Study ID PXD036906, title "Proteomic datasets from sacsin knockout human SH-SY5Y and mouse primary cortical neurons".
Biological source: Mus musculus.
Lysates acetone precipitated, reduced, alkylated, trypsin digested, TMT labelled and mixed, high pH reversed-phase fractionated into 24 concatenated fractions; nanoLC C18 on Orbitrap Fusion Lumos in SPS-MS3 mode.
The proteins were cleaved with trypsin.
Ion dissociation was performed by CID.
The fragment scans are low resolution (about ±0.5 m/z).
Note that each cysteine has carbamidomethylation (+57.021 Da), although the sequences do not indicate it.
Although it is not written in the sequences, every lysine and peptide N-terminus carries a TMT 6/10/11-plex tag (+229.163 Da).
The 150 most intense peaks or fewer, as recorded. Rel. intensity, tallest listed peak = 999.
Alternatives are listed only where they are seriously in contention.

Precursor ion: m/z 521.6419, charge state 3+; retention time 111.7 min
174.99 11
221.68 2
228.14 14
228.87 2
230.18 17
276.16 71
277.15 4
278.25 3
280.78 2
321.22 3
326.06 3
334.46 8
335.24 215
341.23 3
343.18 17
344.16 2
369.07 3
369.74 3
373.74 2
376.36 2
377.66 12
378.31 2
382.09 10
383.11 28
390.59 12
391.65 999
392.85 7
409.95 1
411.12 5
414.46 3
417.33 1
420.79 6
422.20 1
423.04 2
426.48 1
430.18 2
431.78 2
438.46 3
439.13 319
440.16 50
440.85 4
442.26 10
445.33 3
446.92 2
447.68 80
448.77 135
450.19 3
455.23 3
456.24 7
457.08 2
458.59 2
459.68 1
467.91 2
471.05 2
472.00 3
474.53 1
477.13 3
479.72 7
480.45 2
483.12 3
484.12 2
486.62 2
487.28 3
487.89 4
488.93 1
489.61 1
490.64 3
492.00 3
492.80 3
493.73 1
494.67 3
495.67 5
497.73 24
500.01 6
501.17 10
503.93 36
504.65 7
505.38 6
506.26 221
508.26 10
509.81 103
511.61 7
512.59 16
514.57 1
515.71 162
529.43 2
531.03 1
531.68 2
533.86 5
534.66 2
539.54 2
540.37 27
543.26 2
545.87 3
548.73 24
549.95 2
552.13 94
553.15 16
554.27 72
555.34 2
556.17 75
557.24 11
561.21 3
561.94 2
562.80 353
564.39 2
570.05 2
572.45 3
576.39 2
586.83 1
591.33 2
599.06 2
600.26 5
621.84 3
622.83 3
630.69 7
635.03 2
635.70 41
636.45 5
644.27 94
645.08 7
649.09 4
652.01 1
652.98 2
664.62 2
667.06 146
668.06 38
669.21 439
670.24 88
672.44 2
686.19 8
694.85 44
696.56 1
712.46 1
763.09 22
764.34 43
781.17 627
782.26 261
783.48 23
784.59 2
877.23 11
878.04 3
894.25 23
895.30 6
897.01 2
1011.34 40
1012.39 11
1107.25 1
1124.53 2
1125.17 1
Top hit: IVNLLNDLYTR (almost certain, 99%)
Matched intensity: 80%; Cleavages seen: 8 of 10; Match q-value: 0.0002; Taxon: Mus musculus; Neutral mass: 1561.904 Da
Fragment matches: {"276.16": "y2", "335.24": "b4^2", "391.65": "b5^2 or y6^2", "439.13": "y3", "440.16": "y3 M+1", "447.68": "y7^2", "448.77": "b6^2", "503.93": "y8^2", "506.26": "b7^2", "515.71": "precursor-H2O^3", "552.13": "y4", "553.15": "y4 M+1", "556.17": "b3", "557.24": "b3 M+1", "562.80": "b8^2", "644.27": "b9^2", "667.06": "y5", "668.06": "y5 M+1", "669.21": "b4", "670.24": "b4 M+1", "694.85": "b10^2", "763.09": "y6-H2O", "781.17": "y6", "894.25": "y7", "895.30": "y7 M+1", "1011.34": "b7", "1012.39": "b7 M+1"}